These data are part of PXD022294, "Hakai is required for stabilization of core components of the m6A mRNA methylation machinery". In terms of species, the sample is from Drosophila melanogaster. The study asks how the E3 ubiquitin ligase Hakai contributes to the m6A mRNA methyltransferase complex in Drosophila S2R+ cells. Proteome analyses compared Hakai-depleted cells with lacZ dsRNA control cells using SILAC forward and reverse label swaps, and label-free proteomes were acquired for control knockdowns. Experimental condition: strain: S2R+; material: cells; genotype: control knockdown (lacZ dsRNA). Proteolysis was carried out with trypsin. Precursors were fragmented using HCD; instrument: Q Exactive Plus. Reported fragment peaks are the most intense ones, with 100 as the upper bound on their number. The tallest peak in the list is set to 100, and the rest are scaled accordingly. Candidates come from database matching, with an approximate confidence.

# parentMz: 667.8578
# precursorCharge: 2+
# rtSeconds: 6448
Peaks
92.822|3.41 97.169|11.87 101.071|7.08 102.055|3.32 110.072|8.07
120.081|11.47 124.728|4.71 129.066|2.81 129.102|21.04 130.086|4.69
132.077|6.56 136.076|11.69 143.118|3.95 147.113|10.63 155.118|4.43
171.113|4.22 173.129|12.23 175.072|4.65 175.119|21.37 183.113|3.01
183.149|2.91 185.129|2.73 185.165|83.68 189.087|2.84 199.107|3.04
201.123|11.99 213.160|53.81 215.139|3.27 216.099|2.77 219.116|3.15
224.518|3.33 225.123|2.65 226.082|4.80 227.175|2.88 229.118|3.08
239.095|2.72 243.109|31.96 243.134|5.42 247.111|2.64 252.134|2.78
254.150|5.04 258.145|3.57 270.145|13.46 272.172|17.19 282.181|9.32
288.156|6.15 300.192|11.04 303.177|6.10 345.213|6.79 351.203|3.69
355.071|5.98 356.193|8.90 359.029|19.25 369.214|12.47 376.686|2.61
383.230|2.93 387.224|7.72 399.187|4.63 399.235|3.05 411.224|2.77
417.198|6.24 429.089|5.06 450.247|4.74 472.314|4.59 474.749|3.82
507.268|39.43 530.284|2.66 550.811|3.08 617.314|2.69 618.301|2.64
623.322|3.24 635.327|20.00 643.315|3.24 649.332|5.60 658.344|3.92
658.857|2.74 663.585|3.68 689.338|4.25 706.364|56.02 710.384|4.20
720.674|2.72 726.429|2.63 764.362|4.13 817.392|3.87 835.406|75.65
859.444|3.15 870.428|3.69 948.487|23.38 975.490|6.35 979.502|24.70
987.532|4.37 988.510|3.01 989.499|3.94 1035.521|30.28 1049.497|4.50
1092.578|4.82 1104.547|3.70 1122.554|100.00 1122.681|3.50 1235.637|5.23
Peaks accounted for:
101.071: Q immonium
102.055: E immonium
120.081: F immonium
173.129: LS-CO internal
175.072: SS internal
175.119: y1
183.113: LS-H2O internal
185.165: a2
201.123: LS internal
213.160: b2
215.139: LE-CO internal
225.123: LE-H2O internal
243.134: LE internal
270.145: LSS-H2O internal
282.181: b3-H2O
288.156: LSS internal
300.192: b3
303.177: y2
369.214: b4-H2O
387.224: b4
417.198: SSLE internal
450.247: y3
474.749: y8++
507.268: y4
618.301: y5-NH3
635.327: y5
658.857: p-H2O++
689.338: y6-NH3
706.364: y6
817.392: y7-H2O
835.406: y7
948.487: y8
1035.521: y9
1104.547: y10-H2O
1122.554: y10
1235.637: y11
Sequences that fit:
1) VLSSLEAQGFQR - 99%
Mods: none
Elemental formula: C58H95N17O19
Calculated monoisotopic mass: 1333.6990 Da
Error: +1.5 ppm
Intensity explained: 65%
Organism: Drosophila melanogaster
Observed mass: 1333.701 Da
Stretches of unproven order: none